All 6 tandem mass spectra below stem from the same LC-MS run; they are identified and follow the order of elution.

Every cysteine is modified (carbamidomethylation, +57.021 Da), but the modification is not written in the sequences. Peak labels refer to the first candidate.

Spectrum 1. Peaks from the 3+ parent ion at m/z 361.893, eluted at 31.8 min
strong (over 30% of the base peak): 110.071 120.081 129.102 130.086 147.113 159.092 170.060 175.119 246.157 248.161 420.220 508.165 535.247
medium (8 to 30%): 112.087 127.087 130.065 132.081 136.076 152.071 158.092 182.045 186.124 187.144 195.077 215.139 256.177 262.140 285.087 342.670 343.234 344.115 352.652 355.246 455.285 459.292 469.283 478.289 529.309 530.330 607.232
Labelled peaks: 112.09 = Imm-R-NH3, 120.08 = b2-NH3++, 129.10 = y1-H2O+, 130.09 = y1-NH3+, 147.11 = y1+, 256.18 = b2+, 355.25 = b3+, 469.28 = b8++, 529.31 = y4+
Possible peptides:
1. RVVVTRPEK	0.98
PTMs: none
Bonds covered: 4 of 8
From protein: uroporphyrinogen-III C-methyltransferase (cobA, A0A857DLD4)

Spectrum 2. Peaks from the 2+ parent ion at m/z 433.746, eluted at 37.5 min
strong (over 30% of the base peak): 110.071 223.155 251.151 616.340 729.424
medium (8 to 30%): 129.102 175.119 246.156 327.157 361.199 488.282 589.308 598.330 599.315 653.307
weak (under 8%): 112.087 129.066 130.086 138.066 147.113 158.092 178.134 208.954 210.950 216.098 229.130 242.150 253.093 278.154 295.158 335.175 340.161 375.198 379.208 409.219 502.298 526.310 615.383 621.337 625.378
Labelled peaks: 110.07 = Imm-H, 112.09 = Imm-R-NH3, 158.09 = y1-NH3+, 175.12 = y1+, 223.16 = a2+, 229.13 = y2-NH3+, 242.15 = internal-LQ, 246.16 = y2+, 251.15 = b2+, 361.20 = b3-H2O+, 375.20 = y3+, 379.21 = b3+, 488.28 = y4+, 598.33 = y5-H2O+, 599.32 = y5-NH3+, 616.34 = y5+, 621.34 = b5+, 729.42 = y6+
Possible peptides:
1. HLQIEAR	0.99
PTMs: none
Bonds covered: 6 of 6
From protein: Indolepyruvate oxidoreductase subunit IorA (iorA, A0A857DI24)

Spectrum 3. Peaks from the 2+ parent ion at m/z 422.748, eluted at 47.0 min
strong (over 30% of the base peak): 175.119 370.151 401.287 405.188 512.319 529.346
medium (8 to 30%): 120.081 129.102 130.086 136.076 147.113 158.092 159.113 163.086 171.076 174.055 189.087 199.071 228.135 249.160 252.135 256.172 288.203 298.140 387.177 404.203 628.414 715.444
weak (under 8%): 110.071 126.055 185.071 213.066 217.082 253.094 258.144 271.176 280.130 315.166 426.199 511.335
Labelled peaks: 158.09 = y1-NH3+, 175.12 = y1+, 189.09 = a2+, 199.07 = b2-H2O+, 217.08 = b2+, 228.14 = internal-VQ, 271.18 = y2-NH3+, 288.20 = y2+, 298.14 = b3-H2O+, 315.17 = internal-SVQ, 401.29 = y3+, 426.20 = b4-H2O+, 511.34 = y4-H2O+, 512.32 = y4-NH3+, 529.35 = y4+, 628.41 = y5+, 715.44 = y6+
Possible peptides:
1. ESVQIIR	0.99
PTMs: none
Bonds covered: 6 of 6
From protein: Dihydroorotase (pyrC, A0A857DKP7)

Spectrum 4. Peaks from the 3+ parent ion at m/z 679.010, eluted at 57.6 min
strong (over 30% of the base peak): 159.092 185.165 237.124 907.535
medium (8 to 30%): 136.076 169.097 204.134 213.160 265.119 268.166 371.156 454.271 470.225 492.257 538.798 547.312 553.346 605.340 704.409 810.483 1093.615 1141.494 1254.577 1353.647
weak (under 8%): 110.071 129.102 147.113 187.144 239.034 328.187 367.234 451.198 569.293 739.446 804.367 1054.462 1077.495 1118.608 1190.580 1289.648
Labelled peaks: 110.07 = Imm-H, 129.10 = y1-H2O+, 136.08 = Imm-Y, 147.11 = y1+, 185.17 = a2+, 213.16 = b2+, 328.19 = b3+, 804.37 = y7+, 1054.46 = y9+, 1077.50 = y10-CH4SO+, 1141.49 = y10+, 1190.58 = y11-CH4SO+, 1254.58 = y11+, 1289.65 = y12-CH4SO+, 1353.65 = y12+
Possible peptides:
1. LVDSPAVVLSSYGTHSM(+15.99)QK	0.90
PTMs: oxidation on M17
Bonds covered: 8 of 18
From protein: Chaperone protein HtpG (htpG, A0A857DKR0)
Probable co-eluting peptide: TYWPASVHLVGK, 2+, precursor 679.37. Ions: 204.13 = y2+, 265.12 = b2+, 451.20 = b3+, 553.35 = y5+, 739.45 = y7+, 810.48 = y8+, 907.54 = y9+, 1093.62 = y10+

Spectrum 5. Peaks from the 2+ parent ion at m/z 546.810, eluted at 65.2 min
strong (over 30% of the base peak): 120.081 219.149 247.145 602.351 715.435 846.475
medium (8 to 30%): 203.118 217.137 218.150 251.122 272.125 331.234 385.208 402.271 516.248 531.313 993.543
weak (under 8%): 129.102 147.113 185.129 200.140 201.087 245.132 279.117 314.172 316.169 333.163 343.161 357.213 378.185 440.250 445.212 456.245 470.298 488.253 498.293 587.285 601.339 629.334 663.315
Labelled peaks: 120.08 = Imm-F, 129.10 = y1-H2O+, 147.11 = y1+, 185.13 = internal-LA, 200.14 = y2-H2O+, 201.09 = internal-AE, 217.14 = internal-ML-CO, 218.15 = y2+, 219.15 = a2+, 245.13 = internal-ML, 247.15 = b2+, 251.12 = internal-FM-CO, 272.13 = internal-AEA, 279.12 = internal-FM, 314.17 = internal-LAE, 316.17 = internal-MLA, 331.23 = y3+, 378.19 = b3+, 385.21 = internal-LAEA, 402.27 = y4+, 445.21 = internal-MLAE, 531.31 = y5+, 602.35 = y6+, 715.44 = y7+, 846.48 = y8+, 993.54 = y9+
Possible peptides:
1. VFMLAEAIAK	0.99
PTMs: none
Bonds covered: 9 of 9
From protein: AAA domain-containing protein (GQ588_02575, A0A857DFM6)

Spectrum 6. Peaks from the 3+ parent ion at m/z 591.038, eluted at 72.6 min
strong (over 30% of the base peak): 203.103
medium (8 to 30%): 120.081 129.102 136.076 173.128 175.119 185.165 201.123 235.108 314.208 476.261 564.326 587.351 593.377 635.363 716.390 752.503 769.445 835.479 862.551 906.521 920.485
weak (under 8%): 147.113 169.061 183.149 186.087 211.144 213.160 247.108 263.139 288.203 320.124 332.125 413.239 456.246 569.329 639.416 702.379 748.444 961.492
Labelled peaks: 120.08 = Imm-F, 175.12 = y1+, 564.33 = y5+, 635.36 = y6+, 639.42 = b7+, 748.44 = y7+, 752.50 = b8+, 835.48 = y8+, 906.52 = y9+
Possible peptides:
1. KGLIVAGLLASLAGKGFR	0.90
PTMs: none
Bonds covered: 8 of 17
From protein: Aminotransferase class V-fold PLP-dependent enzyme (GQ588_14475, A0A857DK66)

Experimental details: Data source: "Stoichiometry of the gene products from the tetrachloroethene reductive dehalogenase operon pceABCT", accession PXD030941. The origin of the sample is Dehalobacter restrictus. Enzyme: trypsin. Fragment spectra were generated by HCD and measured on Orbitrap Exploris 480.